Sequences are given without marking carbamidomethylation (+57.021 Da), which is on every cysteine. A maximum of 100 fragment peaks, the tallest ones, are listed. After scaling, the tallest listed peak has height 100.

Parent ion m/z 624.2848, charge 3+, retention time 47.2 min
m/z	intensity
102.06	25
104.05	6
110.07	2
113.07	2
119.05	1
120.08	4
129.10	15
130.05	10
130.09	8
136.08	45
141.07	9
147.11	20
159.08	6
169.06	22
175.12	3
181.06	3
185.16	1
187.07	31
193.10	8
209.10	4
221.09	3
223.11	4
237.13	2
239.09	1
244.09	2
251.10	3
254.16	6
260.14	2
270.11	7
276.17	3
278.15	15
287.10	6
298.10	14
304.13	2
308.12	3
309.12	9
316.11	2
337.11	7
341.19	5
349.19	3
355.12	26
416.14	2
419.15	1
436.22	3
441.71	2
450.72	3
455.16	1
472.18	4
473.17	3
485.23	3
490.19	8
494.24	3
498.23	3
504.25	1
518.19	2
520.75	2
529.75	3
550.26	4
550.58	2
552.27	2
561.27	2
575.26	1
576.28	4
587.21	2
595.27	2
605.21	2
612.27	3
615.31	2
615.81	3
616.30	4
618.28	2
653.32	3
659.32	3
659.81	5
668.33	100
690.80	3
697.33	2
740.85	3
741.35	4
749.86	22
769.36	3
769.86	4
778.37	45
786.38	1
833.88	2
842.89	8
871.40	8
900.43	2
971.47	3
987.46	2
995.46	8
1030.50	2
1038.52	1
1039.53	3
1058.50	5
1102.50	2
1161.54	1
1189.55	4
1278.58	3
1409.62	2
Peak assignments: y1 +K (147.11), y2 +M (278.15), y3 +A (349.19), y4 +S (436.22), y5 +N (550.26), y6 +F (697.33), y10 (995.46), y10 2+ (498.23), y11 2+ +R (576.28), y13 2+ +SP (668.33), y14 2+ +Y (749.86), y15 2+ +G (778.37), y16 2+ +E (842.89), y17 2+ +G (871.40), b2 +EG (187.07), b3 +E (316.11), y1-H2O (129.10), y1-NH3 (130.09), y2-H2O (260.14), y12-H2O 2+ (615.81), y12-NH3 2+ (616.30), y13-H2O 2+ (659.32), y13-NH3 2+ (659.81), y14-H2O 2+ (740.85), y15-H2O 2+ (769.36), y15-NH3 2+ (769.86), y16-H2O 2+ (833.88), b2-H2O (169.06), b3-H2O (298.10), b4-H2O (355.12), b5-H2O (518.19), a1 (102.06), a2 (159.08), precursor-H2O 3+ (618.28), GY-CO internal (193.10), GY internal (221.09), YS-CO internal (223.11), GEG internal (244.09), YS internal (251.10), PR internal (254.16), GYS internal (308.12), SPR internal (341.19), YSPR internal (504.25), M immonium (104.05), F immonium (120.08), Y immonium (136.08), y14-H2O 2+ iso1 (741.35)
Proposed peptides: {"EGEGYSPRPGGSFNSAMK": "near certain"}
PTMs: none | Precursor error: +0.5 ppm | Cleavages seen: 13 of 17 | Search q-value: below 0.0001 | Species: Marchantia polymorpha | Neutral mass: 1869.833 Da | Order taken from the database: S6-P7, P9-S12

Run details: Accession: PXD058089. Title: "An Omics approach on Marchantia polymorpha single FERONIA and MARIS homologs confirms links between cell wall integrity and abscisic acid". Sample from Marchantia polymorpha. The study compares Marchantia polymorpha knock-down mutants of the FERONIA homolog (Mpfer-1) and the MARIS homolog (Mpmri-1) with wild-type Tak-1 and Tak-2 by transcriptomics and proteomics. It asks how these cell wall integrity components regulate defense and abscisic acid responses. The digestion used trypsin. MS instrument: Q Exactive Plus | fragmentation: HCD.